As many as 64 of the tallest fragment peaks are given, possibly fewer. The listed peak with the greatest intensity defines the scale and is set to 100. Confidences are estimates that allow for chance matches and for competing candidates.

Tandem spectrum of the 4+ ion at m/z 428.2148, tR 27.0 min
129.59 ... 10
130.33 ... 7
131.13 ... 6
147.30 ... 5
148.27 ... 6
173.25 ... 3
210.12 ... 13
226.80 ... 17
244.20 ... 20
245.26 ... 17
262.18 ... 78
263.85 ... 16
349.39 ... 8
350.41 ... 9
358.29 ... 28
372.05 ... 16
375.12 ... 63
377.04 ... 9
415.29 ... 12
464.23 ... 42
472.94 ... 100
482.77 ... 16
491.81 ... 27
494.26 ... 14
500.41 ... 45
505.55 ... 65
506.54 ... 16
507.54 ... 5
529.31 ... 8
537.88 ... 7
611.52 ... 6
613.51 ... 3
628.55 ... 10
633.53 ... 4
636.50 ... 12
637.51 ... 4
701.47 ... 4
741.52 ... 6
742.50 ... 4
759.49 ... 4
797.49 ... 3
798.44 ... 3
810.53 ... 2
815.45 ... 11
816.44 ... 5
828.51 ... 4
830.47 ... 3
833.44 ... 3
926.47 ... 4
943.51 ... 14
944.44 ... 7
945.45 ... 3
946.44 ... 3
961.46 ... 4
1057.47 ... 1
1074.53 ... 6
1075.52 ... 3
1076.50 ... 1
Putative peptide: KNKEQLSDMMMINK
Reliability: 0.99
Molecular formula: C70H124N20O23S3
Theoretical neutral mass: 1708.8310 Da
Intensity explained: 29%
Measured neutral mass: 1708.830 Da
Peaks accounted for: y(4) 505.55 | b(4) 500.41 | y(2)-17 244.20 | y(4) iso1 506.54 | b(8) 943.51 | y(5) 636.50 | b(5) 628.55 | b(8) iso1 944.44 | y(1)-17 130.33 | b(9)^2 537.88 | b(5)-17 611.52 | b(9) 1074.53 | b(6) 741.52 | y(1) 147.30 | y(5) iso1 637.51 | b(7) 828.51 | b(9) iso1 1075.52 | b(7)-18 810.53

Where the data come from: Sample species: Homo sapiens. Conditions of this sample: strain: HEK; material: cell lysate; extract: GFP-Trap immunoprecipitation, on-bead trypsin/LysC digest; time: 2 days after transfection. Digestion: trypsin. How were the spectra acquired? On Orbitrap Fusion, using HCD. Fragment tolerance: 0.5 m/z.